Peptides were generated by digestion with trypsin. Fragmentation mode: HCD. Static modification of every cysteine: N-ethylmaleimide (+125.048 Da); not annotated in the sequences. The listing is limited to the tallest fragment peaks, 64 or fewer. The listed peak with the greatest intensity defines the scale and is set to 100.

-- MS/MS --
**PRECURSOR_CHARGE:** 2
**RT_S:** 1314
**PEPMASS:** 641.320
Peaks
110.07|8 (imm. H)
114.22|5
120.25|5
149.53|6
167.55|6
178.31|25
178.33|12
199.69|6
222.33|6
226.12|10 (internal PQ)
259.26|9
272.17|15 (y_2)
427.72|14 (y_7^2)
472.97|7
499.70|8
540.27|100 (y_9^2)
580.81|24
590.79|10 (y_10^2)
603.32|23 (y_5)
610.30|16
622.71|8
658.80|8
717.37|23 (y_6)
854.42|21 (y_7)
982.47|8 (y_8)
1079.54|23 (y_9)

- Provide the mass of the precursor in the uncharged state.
  Using (m/z − 1.00728) × 2, the mass is 1280.625 Da.

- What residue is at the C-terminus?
  Arginine, i.e. R.

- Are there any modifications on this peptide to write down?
  No modifications to list.

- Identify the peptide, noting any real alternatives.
  TTPQHNPYAPR 99%

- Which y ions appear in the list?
  y2, y5, y6, y7, y8, y9 and y10.

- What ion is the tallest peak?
  The peak at m/z 540.27 belongs to y_9^2, i.e. the last 9 residues (PQHNPYAPR), charge 2+.